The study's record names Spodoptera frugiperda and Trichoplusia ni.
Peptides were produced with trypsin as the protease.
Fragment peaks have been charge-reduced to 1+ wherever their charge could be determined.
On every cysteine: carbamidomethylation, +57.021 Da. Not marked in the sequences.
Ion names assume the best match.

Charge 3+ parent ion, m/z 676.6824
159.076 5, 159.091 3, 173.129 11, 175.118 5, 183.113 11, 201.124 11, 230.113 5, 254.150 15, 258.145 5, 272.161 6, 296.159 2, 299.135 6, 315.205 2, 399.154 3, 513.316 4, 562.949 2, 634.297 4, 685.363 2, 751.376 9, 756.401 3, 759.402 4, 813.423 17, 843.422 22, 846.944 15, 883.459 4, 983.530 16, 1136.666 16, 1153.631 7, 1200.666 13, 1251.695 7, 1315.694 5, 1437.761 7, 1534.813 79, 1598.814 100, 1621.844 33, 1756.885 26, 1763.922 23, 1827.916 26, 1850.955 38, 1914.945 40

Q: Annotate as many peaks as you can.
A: 175.118 = y1 +R | 513.316 = y4 +PLQ | 1200.666 = y9 | 1315.694 = y10 +D | 751.376 = y12++ +GE | 1598.814 = y13 +P | 843.422 = y14++ +S | 1756.885 = y15 +A | 1827.916 = y16 +A | 1914.945 = y17 +S | 201.124 = b2 +IS | 272.161 = b3 +A | 1136.666 = y9-CH4SO | 1251.695 = y10-CH4SO | 1437.761 = y12-CH4SO | 1534.813 = y13-CH4SO | 1621.844 = y14-CH4SO | 1763.922 = y16-CH4SO | 1850.955 = y17-CH4SO | 183.113 = b2-H2O | 254.150 = b3-H2O | 173.129 = a2 | 159.076 = int. SA | 230.113 = int. SAA | 399.154 = int. PGED | 159.091 = immonium W

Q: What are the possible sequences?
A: {"ISAASPGEDWM(ox)VVRPLQR": "very strong"}

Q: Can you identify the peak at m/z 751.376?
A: m/z 751.376 is due to y12++, that is, the last 12 residues (GEDWMVVRPLQR), charge 2+.

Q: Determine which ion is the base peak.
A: Identity of m/z 1598.814: y13 - the last 13 residues (PGEDWMVVRPLQR), charge 1+.

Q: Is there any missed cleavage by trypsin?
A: No.